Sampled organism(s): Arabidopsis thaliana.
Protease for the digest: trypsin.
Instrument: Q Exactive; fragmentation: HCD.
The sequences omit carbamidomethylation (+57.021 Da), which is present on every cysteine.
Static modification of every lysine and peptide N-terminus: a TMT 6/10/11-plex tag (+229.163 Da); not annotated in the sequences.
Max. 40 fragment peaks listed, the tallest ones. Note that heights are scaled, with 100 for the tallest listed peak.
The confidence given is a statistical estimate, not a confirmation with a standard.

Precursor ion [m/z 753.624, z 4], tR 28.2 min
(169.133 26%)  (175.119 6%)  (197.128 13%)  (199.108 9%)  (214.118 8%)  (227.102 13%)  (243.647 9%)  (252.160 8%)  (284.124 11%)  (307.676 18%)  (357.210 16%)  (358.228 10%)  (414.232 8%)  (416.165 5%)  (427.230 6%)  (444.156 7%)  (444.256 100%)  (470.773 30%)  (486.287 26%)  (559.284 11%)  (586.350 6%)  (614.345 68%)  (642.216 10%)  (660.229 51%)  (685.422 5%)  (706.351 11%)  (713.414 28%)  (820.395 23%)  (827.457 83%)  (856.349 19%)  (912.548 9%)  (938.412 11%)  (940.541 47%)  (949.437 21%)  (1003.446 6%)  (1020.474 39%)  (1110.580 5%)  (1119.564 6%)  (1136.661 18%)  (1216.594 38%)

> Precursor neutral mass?
Evaluating 4 × (m/z − 1.00728) gives 3010.467 Da.

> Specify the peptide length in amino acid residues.
It has 26 residues.

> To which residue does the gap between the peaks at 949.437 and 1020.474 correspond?
Gap: 71.037 | Match: alanine (A) | Residue mass: 71.037

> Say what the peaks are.
175.119 (y1+); 444.256 (y4+); 559.284 (y5+); 706.351 (y6+); 820.395 (y7+); 949.437 (y8+); 1020.474 (y9+); 1216.594 (y11+); 938.412 (y17++); 358.228 (b2+); 486.287 (b3+); 614.345 (b4+); 713.414 (b5+); 827.457 (b6+); 940.541 (b7+); 1136.661 (b9+); 427.230 (y4-NH3+); 214.118 (y4-NH3++); 1003.446 (y9-NH3+); 586.350 (a4+); 685.422 (a5+); 912.548 (a7+); 169.133 (PV-CO internal); 197.128 (PV internal); 199.108 (PT internal); 227.102 (PE internal); 284.124 (PEG internal); 444.156 (PEGC internal); 660.229 (PEGCTD internal)

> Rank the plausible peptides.
GAQQVNLPVPEGCTDPVAENFDPTAR
Est. probability: 99%
Could also be: none close

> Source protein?
Ribulose bisphosphate carboxylase/oxygenase activase, chloroplastic (RCA, P10896), residues 439 to 464.